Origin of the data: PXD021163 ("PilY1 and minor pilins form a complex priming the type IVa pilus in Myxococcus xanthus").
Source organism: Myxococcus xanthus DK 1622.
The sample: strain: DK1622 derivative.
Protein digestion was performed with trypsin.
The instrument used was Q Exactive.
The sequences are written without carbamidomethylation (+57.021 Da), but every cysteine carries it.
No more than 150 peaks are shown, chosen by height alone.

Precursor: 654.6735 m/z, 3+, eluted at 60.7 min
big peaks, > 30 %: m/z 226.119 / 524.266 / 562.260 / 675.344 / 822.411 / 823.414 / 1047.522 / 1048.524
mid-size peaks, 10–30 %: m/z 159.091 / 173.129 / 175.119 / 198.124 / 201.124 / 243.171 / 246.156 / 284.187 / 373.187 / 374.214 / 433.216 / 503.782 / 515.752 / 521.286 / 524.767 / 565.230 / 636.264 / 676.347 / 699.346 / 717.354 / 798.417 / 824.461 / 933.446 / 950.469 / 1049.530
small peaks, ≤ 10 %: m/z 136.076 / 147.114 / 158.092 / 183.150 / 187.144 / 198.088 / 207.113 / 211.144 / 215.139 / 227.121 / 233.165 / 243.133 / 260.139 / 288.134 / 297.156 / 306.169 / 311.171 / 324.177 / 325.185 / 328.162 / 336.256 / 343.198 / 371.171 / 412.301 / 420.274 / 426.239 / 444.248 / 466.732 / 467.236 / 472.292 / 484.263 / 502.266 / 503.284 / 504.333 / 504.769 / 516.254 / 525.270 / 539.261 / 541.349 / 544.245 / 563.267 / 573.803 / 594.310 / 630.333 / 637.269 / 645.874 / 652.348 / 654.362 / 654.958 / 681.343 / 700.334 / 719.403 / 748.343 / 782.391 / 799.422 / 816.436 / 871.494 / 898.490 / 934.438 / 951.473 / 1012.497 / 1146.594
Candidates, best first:
- WTTLQSVVPQFLENSGR | 0.99
Formula: C88H136N24O27
Monoisotopic mass: 1961.0007 Da
Bonds covered: 12 of 16
Protein match: Adventurous gliding motility protein CglB (cglB, Q1D7V5)
Protein positions: 97-113
Measured neutral mass: 1960.999 Da
Order not fixed by the main ion series: W1-T2, T3-L4, N14-G16
Interpreted peaks: y9 1047.52; y7 822.41; int(PQ) 226.12; y6 675.34; y9 2+ 524.27; y5 562.26; y9 M+1 1048.52; y7 M+1 823.41; y9 2+ M+1 524.77; y4 433.22; imm W 159.09; int(PQ-CO) 198.12; y8 950.47; y9-NH3 2+ 515.75; y8-NH3 933.45; int(PQF) 373.19; y6 M+1 676.35; y1 175.12; y9 M+2 1049.53; b7-H2O 798.42; b6 717.35; b6-H2O 699.35; y9 2+ M+2 525.27; y8 M+1 951.47; b2 288.13; y5 M+1 563.27; int(TL) 215.14; y8-H2O 2+ 466.73; int(VPQ) 325.19; y9-NH3 2+ M+1 516.25; y10 1146.59; int(TTLQ) 444.25; y8-H2O 2+ M+1 467.24; b4 502.27; int(TLQ) 343.20; b7-H2O M+1 799.42; int(TL-CO) 187.14; y10 2+ 573.80; b3-H2O 371.17; int(LE) 243.13; b5 630.33; y1-NH3 158.09; y5-H2O 544.25; b6-NH3 700.33; a2 260.14; int(PQ) M+1 227.12